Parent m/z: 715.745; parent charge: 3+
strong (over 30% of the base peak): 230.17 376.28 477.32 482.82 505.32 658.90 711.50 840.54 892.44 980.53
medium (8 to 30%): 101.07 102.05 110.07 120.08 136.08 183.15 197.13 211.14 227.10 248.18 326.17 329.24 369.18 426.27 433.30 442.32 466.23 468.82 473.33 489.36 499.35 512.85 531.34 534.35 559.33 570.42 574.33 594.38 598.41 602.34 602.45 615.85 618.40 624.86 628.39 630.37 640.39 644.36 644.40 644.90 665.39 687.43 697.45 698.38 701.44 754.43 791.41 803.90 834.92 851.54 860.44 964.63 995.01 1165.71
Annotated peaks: 376.28 y1 +K(tmt) | 477.32 y2 +T | 640.39 y3 +Y | 754.43 y4 +N | 980.53 y6 +PE | 329.24 b1 +(tmt)-V | 442.32 b2 +I | 499.35 b3 +G | 598.41 b4 +V | 711.50 b5 +L | 840.54 b6 +E | 1165.71 b9 +PLD | 570.42 a4 | 326.17 int. PLD | 102.05 immonium E | 136.08 immonium Y | 230.17 intact tag
Peptide: (tmt)-VIGVLEPLDPENYTK(tmt) (prob. 0.99)
Modifications: a TMT 6/10/11-plex tag on the N-terminus and a TMT 6/10/11-plex tag on K15; Formula: C93[13C]8H163N19[15N]2O29; Share of listed intensity explained: 39%; From protein: Elongation factor G, mitochondrial (GFM1, A0ABI7WXX5); Residues: 555-569; Neutral mass: 2144.213 Da; Stretches of unproven order: P7-D9, P10-E11

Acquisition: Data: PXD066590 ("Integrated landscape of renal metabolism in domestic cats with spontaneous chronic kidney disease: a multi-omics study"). In terms of species, the sample is from Felis catus. The sample: material: kidney medulla. Enzyme used for proteolysis: trypsin. Which instrument? Orbitrap Fusion Lumos.